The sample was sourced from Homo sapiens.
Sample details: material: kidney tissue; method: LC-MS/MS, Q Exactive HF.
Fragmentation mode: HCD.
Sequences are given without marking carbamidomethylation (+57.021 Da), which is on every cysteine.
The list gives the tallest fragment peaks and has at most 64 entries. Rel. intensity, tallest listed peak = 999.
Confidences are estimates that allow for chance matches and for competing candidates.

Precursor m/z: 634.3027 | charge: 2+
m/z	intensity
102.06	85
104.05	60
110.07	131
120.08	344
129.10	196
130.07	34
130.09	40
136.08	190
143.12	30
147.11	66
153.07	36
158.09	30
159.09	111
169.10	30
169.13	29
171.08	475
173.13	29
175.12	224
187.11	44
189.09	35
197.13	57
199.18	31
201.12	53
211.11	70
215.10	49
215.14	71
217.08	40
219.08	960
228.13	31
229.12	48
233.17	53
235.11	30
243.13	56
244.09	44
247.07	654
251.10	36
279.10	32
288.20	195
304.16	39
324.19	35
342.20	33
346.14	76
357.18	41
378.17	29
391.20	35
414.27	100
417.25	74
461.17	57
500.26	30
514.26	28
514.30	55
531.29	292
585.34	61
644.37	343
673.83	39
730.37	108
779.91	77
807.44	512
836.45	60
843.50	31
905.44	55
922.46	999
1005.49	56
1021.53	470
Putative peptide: DMVDYLNELR
Assignment confidence: firm
Monoisotopic mass: 1266.5914 Da
Share of listed intensity explained: 68%
Order not fixed by the main ion series: D1-M2
Peak labels:
102.06	85	imm. E
104.05	60	imm. M
110.07	131	?
120.08	344	?
129.10	196	?
130.07	34	?
130.09	40	?
136.08	190	imm. Y
143.12	30	?
147.11	66	?
153.07	36	?
158.09	30	y1-NH3+
159.09	111	?
169.10	30	?
169.13	29	?
171.08	475	?
173.13	29	?
175.12	224	y1+
187.11	44	int. VD-CO
189.09	35	?
197.13	57	?
199.18	31	?
201.12	53	?
211.11	70	?
215.10	49	int. VD
215.14	71	int. EL-CO
217.08	40	?
219.08	960	a2+
228.13	31	int. LN
229.12	48	?
233.17	53	?
235.11	30	?
243.13	56	int. EL
244.09	44	int. NE
247.07	654	b2+
251.10	36	int. DY-CO
279.10	32	int. DY
288.20	195	y2+
304.16	39	?
324.19	35	?
342.20	33	?
346.14	76	b3+
357.18	41	int. LNE
378.17	29	int. VDY
391.20	35	int. YLN
414.27	100	?
417.25	74	y3+
461.17	57	b4+
500.26	30	?
514.26	28	y4-NH3+
514.30	55	?
531.29	292	y4+
585.34	61	?
644.37	343	y5+
673.83	39	?
730.37	108	?
779.91	77	?
807.44	512	y6+
836.45	60	?
843.50	31	?
905.44	55	y7-NH3+
922.46	999	y7+
1005.49	56	?
1021.53	470	y8+